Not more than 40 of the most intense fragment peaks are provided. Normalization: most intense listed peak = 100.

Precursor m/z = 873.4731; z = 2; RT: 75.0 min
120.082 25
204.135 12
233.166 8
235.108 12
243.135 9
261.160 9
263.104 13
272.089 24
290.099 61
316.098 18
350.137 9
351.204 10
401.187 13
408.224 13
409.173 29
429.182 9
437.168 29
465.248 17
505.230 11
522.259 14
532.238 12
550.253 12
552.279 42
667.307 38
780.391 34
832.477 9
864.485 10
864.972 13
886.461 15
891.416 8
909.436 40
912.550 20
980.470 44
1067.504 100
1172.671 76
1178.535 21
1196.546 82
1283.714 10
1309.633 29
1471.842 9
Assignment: QM[Oxidation]GLQPYPEILVVSR (0.60) or none of these (0.40)
Precursor neutral mass: 1744.932 Da
Explained peaks: y8 (912.55) | y10 +PY (1172.67) | y11-NH3 (1283.71) | b3-NH3 (316.10) | b4-NH3 (429.18)
Probable co-eluting peptide: SSDFLESAELDSGGFGK (2+), giving y2 (204.14) | b3 (290.10) | y3 (351.20) | y4 (408.22) | b4 (437.17) | y5 (465.25) | b5 (550.25) | y6 (552.28) | y7 (667.31) | y8 (780.39) | y9 (909.44) | y10 (980.47) | y11 (1067.50) | y12 (1196.55) | y13 (1309.63)

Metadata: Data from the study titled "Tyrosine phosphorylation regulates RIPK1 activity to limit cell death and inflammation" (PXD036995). Origin (species): Homo sapiens. Recorded for this sample: strain: HEK293T; material: cells; genotype: overexpression of Flag-tagged human RIPK1; treatment: anti-Flag pull-down of Flag-RIPK1; extract: anti-Flag immunoprecipitate, in-gel tryptic digest. Protease: trypsin. The measurements used Orbitrap Fusion as the mass spectrometer and HCD for fragmentation.